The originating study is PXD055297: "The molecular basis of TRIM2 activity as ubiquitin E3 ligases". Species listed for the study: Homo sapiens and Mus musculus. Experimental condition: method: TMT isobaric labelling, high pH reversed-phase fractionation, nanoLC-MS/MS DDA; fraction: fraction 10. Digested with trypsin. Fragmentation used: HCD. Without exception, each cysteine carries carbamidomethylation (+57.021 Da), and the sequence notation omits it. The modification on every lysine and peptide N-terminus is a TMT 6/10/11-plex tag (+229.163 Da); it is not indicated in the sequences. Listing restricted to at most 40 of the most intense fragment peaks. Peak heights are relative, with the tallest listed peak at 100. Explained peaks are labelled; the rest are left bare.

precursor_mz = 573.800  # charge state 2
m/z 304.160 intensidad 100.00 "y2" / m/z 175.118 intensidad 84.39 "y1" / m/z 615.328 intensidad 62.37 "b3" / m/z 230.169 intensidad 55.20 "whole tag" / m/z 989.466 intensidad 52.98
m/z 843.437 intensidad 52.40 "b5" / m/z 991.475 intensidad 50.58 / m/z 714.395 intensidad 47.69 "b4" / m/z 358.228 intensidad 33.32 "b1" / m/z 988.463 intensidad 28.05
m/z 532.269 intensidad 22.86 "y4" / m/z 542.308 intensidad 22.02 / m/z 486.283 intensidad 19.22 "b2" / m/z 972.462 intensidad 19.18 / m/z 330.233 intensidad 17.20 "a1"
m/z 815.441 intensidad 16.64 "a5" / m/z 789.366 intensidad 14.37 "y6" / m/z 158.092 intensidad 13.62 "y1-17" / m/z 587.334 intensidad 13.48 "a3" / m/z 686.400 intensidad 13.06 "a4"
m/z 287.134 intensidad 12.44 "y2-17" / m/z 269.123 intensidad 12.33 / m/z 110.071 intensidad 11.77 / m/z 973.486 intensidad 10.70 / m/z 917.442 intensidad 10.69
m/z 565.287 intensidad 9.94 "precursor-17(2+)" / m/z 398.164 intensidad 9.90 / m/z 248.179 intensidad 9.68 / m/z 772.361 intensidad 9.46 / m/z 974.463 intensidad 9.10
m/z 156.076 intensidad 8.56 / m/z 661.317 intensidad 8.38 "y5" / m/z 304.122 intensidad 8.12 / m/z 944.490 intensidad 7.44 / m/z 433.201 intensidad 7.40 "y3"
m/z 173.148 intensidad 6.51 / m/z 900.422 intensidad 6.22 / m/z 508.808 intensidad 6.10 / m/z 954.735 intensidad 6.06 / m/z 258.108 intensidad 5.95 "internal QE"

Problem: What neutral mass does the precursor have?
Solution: 1145.585 Da, where the mass equals 2 times (m/z − 1.00728).

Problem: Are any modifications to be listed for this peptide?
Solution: No, none.

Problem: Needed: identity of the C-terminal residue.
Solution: Arginine, i.e. R.

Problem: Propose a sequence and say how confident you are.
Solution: QQEVEER (firm)

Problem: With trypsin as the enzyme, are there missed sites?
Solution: Missed sites: 0.

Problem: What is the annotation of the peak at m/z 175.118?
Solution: mz=175.118; ion=y1; description=the last residue (R), charge 1+